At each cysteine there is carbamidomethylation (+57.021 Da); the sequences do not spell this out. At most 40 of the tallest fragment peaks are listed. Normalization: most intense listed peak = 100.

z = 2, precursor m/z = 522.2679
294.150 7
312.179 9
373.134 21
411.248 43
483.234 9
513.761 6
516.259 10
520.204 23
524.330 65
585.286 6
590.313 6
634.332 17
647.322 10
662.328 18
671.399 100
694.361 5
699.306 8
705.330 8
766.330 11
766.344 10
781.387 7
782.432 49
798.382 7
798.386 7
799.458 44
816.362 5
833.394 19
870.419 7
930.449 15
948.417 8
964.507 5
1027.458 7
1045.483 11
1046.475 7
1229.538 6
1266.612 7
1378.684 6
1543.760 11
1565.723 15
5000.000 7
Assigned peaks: 312.179: y2 +HR, 411.248: y3 +V, 524.330: y4 +I, 671.399: y5 +F, 799.458: y6 +Q, 373.134: b3 +DEQ, 520.204: b4 +F, 782.432: y6-NH3
Rank 1: DEQFIVHR
ID confidence: secure, 99%
Not ruled out: none close
Explained intensity: 55%; Bonds covered: 5 of 7; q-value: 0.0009; Precursor neutral mass: 1042.521 Da

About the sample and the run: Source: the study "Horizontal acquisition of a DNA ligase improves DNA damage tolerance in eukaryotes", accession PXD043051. The origin of the sample is Adineta vaga. The proteins had been digested by trypsin. Spectrometer: timsTOF Pro.